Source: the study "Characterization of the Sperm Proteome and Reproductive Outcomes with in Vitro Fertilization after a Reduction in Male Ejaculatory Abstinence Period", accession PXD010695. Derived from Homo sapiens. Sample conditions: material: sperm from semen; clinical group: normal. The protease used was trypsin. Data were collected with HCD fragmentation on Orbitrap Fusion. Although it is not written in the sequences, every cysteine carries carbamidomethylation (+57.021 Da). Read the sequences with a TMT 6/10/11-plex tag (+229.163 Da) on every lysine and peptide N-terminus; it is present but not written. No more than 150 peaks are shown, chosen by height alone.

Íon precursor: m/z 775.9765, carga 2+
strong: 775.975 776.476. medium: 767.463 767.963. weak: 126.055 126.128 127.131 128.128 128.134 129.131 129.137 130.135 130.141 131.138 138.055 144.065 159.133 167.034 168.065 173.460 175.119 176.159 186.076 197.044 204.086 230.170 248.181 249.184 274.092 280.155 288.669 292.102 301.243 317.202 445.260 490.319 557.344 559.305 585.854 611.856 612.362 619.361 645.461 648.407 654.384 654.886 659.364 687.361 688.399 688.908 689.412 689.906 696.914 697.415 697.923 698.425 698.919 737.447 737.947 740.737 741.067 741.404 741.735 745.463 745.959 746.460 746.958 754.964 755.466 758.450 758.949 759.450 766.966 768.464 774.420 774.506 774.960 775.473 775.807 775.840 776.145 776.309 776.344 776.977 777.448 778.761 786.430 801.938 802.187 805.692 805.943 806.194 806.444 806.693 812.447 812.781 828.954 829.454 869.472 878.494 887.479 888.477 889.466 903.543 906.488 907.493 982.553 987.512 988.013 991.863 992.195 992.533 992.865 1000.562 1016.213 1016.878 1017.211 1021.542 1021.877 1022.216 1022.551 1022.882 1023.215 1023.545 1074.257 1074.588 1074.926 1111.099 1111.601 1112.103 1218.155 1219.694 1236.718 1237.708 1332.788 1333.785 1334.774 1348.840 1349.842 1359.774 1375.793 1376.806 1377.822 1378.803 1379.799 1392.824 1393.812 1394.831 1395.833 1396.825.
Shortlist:
1) VYREELKR: fair
Measured neutral mass: 1549.938 Da
Fragment matches: 175.119 [y1+]; 645.461 [y3+]; 903.543 [y5+]; 611.856 [y7++]; 648.407 [b3+]; 906.488 [b5+]; 1376.806 [b7+]; 688.908 [b7++]; 889.466 [b5-NH3+]; 301.243 [a1+]; 878.494 [a5+]; 1348.840 [a7+]; 766.966 [prec-H2O++]; 767.463 [prec-NH3++]; 775.975 [prec++]; 230.170 [intact tag]; 126.128 [reporter]; 127.131 [reporter]; 128.128 [reporter]; 128.134 [reporter]; 129.131 [reporter]; 129.137 [reporter]; 130.135 [reporter]; 130.141 [reporter]; 131.138 [reporter]; 612.362 [y7++ M+1]; 689.412 [b7++ M+1]; 767.963 [prec-NH3++ M+1]; 768.464 [prec-NH3++ M+2]; 907.493 [b5+ M+1]; 1349.842 [a7+ M+1]